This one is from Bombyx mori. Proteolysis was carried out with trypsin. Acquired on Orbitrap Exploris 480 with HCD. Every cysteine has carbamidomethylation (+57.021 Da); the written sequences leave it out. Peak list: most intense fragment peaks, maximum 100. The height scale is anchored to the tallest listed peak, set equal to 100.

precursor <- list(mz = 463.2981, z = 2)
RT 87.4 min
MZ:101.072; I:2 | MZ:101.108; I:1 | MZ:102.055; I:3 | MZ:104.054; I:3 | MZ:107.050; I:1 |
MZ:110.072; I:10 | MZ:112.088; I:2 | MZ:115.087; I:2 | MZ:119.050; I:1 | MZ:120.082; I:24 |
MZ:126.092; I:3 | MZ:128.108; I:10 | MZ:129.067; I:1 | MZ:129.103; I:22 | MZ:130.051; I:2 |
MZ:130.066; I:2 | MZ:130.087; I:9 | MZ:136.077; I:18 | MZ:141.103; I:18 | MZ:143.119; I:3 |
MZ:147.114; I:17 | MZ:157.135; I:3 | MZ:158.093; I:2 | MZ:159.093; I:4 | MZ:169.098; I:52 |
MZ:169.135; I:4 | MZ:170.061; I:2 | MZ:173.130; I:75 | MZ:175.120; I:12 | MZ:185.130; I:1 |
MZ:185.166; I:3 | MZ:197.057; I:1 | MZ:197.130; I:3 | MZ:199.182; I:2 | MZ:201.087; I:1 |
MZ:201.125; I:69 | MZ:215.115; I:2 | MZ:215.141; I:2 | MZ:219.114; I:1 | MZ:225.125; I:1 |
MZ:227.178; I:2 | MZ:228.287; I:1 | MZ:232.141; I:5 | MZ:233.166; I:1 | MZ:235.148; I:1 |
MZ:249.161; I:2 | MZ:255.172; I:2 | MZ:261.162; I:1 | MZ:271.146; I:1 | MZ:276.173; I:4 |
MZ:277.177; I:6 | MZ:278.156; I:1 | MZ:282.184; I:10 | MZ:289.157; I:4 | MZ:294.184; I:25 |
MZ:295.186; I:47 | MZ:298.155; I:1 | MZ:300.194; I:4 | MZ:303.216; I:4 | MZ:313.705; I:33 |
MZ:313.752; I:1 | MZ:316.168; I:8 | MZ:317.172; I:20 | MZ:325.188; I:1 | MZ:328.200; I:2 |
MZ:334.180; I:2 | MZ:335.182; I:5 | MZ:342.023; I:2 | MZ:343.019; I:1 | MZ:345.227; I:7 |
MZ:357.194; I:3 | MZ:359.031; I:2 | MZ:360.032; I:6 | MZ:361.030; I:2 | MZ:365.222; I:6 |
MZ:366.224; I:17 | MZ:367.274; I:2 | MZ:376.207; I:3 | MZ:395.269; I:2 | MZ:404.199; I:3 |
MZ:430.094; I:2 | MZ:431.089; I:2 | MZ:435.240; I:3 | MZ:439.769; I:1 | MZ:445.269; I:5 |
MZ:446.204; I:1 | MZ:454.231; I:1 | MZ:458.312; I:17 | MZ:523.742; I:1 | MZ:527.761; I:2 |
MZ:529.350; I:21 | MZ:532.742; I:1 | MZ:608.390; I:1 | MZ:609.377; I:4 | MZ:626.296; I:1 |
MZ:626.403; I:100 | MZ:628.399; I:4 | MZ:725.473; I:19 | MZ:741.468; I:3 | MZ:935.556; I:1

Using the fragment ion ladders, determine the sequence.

The neutral mass calculated from the precursor m/z 463.2981 and charge 2+ is 924.582 Da.

y series, C-terminal end first, starting from the mass of water plus a proton (19.018):
y1 175.120: +156.102 = R
y2 232.141: +57.021 = G
y3 345.227: +113.086 = L/I
y4 458.312: +113.085 = L/I
y5 529.350: +71.038 = A
y6 626.403: +97.053 = P
y7 725.473: +99.070 = V
Gap from the last y ion to MH+: 200.12 = a gap that fits L/I + S, or T + V (order open)

b ions: N-terminus first, starting mass one proton (1.007):
b2 201.125: +200.118 = a gap that fits L/I + S, or T + V (order open)
b3 300.194: +99.069 = V

These steps get as far as [gap 200.118]VPALLGR, leaving the gaps open. L is written for L/I.

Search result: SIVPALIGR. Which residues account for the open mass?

200.118: SI, 200.116 by calculation
Whole peptide: calculated 924.576 Da, measured 924.582.

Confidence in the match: 99%
Peak identities:
112.088 imm(R-NH3)
141.103 internal PA-CO
157.135 internal AL-CO
158.093 y1-NH3
169.098 internal PA
169.135 internal VP-CO
173.130 a2
175.120 y1
185.130 internal AL
197.130 internal VP
199.182 internal LI-CO
201.125 b2
215.115 y2-NH3
227.178 internal LI
232.141 y2
282.184 b3-H2O
300.194 b3
313.705 y6++
328.200 y3-NH3
345.227 y3
395.269 internal PALI
458.312 y4
529.350 y5
609.377 y6-NH3
626.403 y6
725.473 y7